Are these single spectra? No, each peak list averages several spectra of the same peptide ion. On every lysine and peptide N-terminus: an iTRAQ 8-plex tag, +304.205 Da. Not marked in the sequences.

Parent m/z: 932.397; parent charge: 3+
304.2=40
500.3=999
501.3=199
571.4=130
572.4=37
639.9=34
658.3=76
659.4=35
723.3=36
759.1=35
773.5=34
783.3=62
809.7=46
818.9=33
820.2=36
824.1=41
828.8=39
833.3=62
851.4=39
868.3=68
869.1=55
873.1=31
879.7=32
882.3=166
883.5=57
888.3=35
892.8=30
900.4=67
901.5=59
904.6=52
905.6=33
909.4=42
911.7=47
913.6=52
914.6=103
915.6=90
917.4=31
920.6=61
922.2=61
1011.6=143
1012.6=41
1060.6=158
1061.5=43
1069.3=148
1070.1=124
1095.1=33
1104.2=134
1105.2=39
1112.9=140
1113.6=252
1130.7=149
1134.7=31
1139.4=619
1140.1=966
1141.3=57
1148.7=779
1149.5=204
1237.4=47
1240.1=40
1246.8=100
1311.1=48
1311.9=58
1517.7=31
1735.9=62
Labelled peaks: y(2) at 304.2 | y(4) at 500.3 | y(4) isotope at 501.3 | y(5) at 571.4 | y(5) isotope at 572.4 | y(12)(2+) at 639.9 | y(6) at 658.3 | y(6) isotope at 659.4 | y(7) at 773.5 | b(4) at 783.3 | b(12)(2+) at 868.3 | b(5) at 882.3 | b(5) isotope at 883.5 | y(8) at 888.3 | y(16)(2+) at 892.8 | b(6) at 1011.6 | b(6) isotope at 1012.6 | y(10) or b(16)-H2O(2+) at 1060.6 | b(16)(2+) at 1069.3 | b(17)-H2O(2+) at 1104.2 | b(17)(2+) at 1112.9 | b(18)-H2O(2+) at 1139.4 | b(18)(2+) at 1148.7 | b(20)(2+) at 1246.8 | b(21)(2+) at 1311.1 | b(10) at 1517.7 | b(12) at 1735.9
ID: SDFEVEEDDM[+15.9949]FADGDDSAPVER (prob. 0.99)
PTMs: oxidation on M10
Intensity explained: 58%
From protein: 29 kDa ribonucleoprotein, chloroplastic (CP29A, Q43349)
Protein positions: 71-92
Species: Arabidopsis thaliana

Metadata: Organism of origin: Arabidopsis thaliana. Fragmentation: CID. Fragment masses are of low resolution, good to about 0.5 m/z.